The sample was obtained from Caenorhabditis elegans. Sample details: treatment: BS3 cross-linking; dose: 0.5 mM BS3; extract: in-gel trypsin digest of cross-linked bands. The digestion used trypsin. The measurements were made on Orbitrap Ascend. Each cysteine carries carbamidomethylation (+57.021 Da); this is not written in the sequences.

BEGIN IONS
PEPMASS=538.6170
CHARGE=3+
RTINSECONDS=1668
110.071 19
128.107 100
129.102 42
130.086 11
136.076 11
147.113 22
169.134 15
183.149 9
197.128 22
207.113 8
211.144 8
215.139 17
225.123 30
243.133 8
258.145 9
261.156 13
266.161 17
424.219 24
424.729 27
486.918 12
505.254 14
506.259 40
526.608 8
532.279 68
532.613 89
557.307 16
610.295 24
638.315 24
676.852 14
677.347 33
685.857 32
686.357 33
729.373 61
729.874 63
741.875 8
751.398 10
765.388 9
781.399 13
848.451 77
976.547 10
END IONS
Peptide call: [+43.0058]-LSQEHKPLVDYNK
Assignment confidence: high
PTMs: carbamylation on the N-terminus; Error: +5.1 ppm; Share of listed intensity explained: 62%; Bond coverage: 10 of 12; Precursor neutral mass: 1612.829 Da
Fragment ions: 110.071 is immonium H, 129.102 is a1, 130.086 is y1-NH3, 136.076 is immonium Y, 147.113 is y1, 183.149 is PL-CO internal, 211.144 is PL internal, 261.156 is y2, 266.161 is HK internal, 424.219 is y3, 424.729 is y7^2, 532.613 is prec-H2O^3, 557.307 is y9^2, 638.315 is y5, 676.852 is y11-H2O^2, 677.347 is b11^2, 685.857 is y11^2, 686.357 is y11^2+i, 729.373 is y12^2, 729.874 is y12^2+i, 751.398 is y6, 848.451 is y7, 976.547 is y8